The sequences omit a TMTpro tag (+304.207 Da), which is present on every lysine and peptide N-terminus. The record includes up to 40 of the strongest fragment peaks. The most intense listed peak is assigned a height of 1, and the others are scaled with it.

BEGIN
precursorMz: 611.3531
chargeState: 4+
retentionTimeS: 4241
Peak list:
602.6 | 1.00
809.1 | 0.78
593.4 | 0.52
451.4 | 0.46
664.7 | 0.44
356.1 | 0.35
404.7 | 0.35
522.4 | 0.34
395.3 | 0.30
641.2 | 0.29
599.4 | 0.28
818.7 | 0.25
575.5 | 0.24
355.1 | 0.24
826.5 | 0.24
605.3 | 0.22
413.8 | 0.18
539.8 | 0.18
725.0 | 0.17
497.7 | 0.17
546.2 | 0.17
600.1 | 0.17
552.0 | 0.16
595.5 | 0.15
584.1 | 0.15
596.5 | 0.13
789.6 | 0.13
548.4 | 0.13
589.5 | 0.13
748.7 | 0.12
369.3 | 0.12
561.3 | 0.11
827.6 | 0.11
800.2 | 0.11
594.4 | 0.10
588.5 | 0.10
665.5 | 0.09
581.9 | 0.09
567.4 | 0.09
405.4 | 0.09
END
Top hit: TVYSAPAPVYAASAPAVAK (90%)
Elemental formula: C101[13C]14H182N22[15N]4O31; Calculated monoisotopic mass: 2441.3815 Da; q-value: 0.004; Measured neutral mass: 2441.383 Da; Order not shown by the fragments: T1-A5, P6-A7, P8-A12, S13-A14, P15-V17
Fragment ions: 451.4 is y1, 522.4 is y2, 725.0 is y12^2+, 748.7 is b12^2+, 789.6 is y5, 809.1 is y14^2+, 826.5 is b5

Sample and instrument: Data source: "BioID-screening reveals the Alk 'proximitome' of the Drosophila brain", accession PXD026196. The sample material stems from Drosophila melanogaster. Enzyme: trypsin. Peptides were fragmented with CID and the spectra were recorded on Orbitrap Fusion Lumos. Fragment masses are of low resolution, good to about 0.5 m/z.